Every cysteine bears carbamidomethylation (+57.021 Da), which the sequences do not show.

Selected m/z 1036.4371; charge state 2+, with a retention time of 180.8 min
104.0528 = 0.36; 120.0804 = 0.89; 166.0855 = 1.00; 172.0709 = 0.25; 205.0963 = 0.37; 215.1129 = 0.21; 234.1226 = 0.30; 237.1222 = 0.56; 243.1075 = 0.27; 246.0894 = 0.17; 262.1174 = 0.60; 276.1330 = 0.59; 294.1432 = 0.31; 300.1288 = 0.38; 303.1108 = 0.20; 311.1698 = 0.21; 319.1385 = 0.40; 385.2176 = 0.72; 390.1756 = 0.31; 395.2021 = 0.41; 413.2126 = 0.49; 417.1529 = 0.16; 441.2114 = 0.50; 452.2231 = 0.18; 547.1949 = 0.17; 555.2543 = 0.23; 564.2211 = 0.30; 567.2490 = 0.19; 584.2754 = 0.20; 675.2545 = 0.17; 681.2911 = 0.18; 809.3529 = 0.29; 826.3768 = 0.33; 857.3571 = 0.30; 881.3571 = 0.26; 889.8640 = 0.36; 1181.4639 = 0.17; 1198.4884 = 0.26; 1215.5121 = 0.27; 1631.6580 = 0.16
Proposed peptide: GGGAGLGNNQGSNMGGGMNFGAF
Posterior probability: 99%
Precursor mass error: -1.9 ppm
Protein: TAR DNA-binding protein 43 (TARDBP, Q13148)
Residues: 294-316
Species: Homo sapiens
Observed mass: 2070.860 Da
Peak labels:
* 104.05 = immonium M
* 120.08 = immonium F
* 166.09 = y1
* 172.07 = b3
* 205.10 = internal FG
* 215.11 = a4
* 234.12 = internal NF-CO
* 237.12 = y2
* 243.11 = b4
* 246.09 = internal NM
* 262.12 = internal NF
* 276.13 = y3-H2O
* 294.14 = y3
* 300.13 = b5
* 303.11 = internal NMG
* 319.14 = internal NFG
* 385.22 = a6
* 390.18 = internal NFGA
* 395.20 = b6-H2O
* 413.21 = b6
* 441.21 = y4
* 452.22 = b7-H2O
* 555.25 = y5
* 567.25 = b8-NH3
* 584.28 = b8
* 681.29 = b9-NH3
* 809.35 = b10-NH3
* 826.38 = b10
* 857.36 = y9
* 1198.49 = b14-NH3
* 1215.51 = b14
* 1631.66 = b19

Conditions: The sample was taken from Homo sapiens. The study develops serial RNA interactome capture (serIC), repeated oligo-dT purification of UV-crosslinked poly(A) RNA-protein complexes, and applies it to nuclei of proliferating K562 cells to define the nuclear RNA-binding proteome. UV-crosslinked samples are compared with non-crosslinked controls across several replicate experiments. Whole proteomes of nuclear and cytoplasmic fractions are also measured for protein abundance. Sample details: strain: K562; material: nuclei; treatment: UV crosslinking; dose: 0.4 J/cm2 UVC; extract: serial poly(A) RNA interactome capture; method: nanoLC-MS/MS Q Exactive Plus, data-dependent; fraction: strong anion exchange pH 11. Method used for fragmentation: HCD.